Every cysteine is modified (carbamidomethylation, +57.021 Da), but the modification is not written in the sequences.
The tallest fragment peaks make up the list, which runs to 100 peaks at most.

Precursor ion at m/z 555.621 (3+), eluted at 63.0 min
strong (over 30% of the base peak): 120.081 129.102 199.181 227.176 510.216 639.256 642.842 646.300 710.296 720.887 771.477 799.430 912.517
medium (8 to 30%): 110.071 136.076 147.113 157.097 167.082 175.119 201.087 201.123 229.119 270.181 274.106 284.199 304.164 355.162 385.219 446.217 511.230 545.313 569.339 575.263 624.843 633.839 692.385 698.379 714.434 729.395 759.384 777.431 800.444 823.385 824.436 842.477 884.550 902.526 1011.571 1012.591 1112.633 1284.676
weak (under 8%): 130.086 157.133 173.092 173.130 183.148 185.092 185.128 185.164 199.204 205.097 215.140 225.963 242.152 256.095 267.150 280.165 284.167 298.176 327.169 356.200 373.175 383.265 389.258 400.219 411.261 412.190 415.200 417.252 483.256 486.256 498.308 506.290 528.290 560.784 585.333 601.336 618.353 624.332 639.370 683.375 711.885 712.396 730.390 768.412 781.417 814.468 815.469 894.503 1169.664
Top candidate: FGVLQPSLIAEGMM[Oxidation]R 0.50; or FGVLQPSLIAEGM[Oxidation]MR 0.45
Fragment ions, taking the likeliest candidate: 120.081 immonium F; 175.119 y1; 205.097 b2; 270.181 internal GVL; 280.165 internal PSL-18; 298.176 internal PSL; 304.164 b3; 389.258 a4; 411.261 internal PSLI; 412.190 y7^2; 417.252 b4; 446.217 y4-64; 510.216 y4; 528.290 b5-17; 545.313 b5; 560.784 y10^2; 575.263 y5-64; 639.256 y5; 646.300 y6-64; 710.296 y6; 729.395 b7; 759.384 y14^2; 823.385 y7; 842.477 b8

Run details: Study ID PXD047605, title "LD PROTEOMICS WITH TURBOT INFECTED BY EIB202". Source species: Scophthalmus maximus. Sample conditions: material: liver lipid droplets; time: 48 hours post-injection; treatment: PBS injection (control). The digest was prepared with trypsin. Acquisition: HCD on Q Exactive HF.